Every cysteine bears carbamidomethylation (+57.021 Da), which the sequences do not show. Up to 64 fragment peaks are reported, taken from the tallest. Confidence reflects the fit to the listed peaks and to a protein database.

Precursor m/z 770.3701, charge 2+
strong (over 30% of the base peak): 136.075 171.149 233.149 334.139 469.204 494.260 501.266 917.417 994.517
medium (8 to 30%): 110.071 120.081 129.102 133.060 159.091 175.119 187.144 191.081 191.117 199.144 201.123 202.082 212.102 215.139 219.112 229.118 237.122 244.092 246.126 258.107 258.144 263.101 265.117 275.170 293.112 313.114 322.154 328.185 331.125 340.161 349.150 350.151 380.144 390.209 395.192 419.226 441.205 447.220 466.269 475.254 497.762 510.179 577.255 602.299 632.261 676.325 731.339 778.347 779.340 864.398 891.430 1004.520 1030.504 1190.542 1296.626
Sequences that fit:
- VVESNFPNQEYTL, uncertain
Measured neutral mass: 1538.726 Da
Peak labels: Imm-F (120.08), Imm-Y (136.08), a2 (171.15), b2 (199.14), y2-H2O (215.14), y2 (233.15), b3 (328.19), b6 (676.33), y7 (864.40)

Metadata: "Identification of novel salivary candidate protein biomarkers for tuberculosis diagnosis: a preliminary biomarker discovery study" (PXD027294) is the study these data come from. The sample derives from Homo sapiens. Sample conditions: material: saliva. Enzymatic digestion was performed using trypsin. The mass spectrometer used was Q Exactive, with HCD as the fragmentation method.